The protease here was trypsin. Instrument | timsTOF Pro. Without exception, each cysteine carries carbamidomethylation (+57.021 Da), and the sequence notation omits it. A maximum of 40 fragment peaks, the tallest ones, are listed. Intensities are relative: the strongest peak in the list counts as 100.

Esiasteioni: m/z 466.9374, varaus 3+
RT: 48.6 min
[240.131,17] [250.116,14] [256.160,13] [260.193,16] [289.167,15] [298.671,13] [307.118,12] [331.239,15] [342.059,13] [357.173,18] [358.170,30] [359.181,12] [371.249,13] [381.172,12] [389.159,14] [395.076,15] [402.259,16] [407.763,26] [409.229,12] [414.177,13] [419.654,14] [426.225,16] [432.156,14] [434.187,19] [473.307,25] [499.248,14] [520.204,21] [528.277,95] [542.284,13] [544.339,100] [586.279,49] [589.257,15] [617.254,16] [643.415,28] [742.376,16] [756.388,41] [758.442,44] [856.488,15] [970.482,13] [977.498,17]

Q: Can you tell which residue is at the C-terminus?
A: The residue is lysine (K).

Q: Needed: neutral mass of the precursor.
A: The neutral mass is 1397.790 Da, from (m/z − 1.00728) × 3.

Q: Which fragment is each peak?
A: 260.19 -> y2 | 331.24 -> y3 | 358.17 -> KND internal | 473.31 -> y5 | 528.28 -> b5 | 542.28 -> y11-17^2 | 544.34 -> y6 | 643.42 -> y7 | 756.39 -> b7 | 758.44 -> y8

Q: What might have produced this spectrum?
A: AVKNDIDVAAAALK
ID confidence: high, 99%

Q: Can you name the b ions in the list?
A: b5 and b7.

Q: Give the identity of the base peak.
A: m/z 544.339 is assigned as y6, that is, the last 6 residues (AAAALK), charge 1+.

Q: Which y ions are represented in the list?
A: y2, y3, y5, y6, y7 and y8.